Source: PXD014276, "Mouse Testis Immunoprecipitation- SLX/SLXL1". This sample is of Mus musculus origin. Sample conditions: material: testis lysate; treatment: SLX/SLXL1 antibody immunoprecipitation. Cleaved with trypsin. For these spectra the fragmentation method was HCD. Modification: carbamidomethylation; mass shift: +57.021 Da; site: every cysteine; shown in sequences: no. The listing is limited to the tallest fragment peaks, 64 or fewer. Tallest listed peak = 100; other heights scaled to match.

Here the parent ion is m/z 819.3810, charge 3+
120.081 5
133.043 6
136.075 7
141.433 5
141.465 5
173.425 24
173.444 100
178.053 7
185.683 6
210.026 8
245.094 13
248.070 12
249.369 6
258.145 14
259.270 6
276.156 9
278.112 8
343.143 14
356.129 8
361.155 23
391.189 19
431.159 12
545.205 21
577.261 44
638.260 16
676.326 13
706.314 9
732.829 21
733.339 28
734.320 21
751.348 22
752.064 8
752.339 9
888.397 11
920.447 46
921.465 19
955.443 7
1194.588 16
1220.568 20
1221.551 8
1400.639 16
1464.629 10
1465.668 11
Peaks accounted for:
y7	920.45
y4	577.26
b6-18	733.34
b3	361.16
b6	751.35
y12^2+	732.83
int PM[+15.9949]GEN	545.21
b6-17	734.32
y10	1220.57
y3	391.19
b5	638.26
b3-18	343.14
y2-18	258.15
int PM[+15.9949]	245.09
y5	676.33
b2	248.07
int WDE	431.16
y12	1464.63
y2	276.16
int YN	278.11
immonium Y	136.08
a1	133.04
immonium F	120.08
First choice: CSLYNLIQPM[+15.9949]GENPFVWDEK
Posterior probability: 0.99
Lower-ranked matches: none
PTMs: oxidation on M10
Calculated monoisotopic mass: 2455.1188 Da
Precursor error: +1.0 ppm
Bonds covered: 11 of 19
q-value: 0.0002
Taxon: Mus musculus
Neutral mass: 2455.121 Da
Residues the ladder does not order: C1-S2, Y4-N5, I7-Q8, P9-M10, G11-N13, P14-F15, E19-K20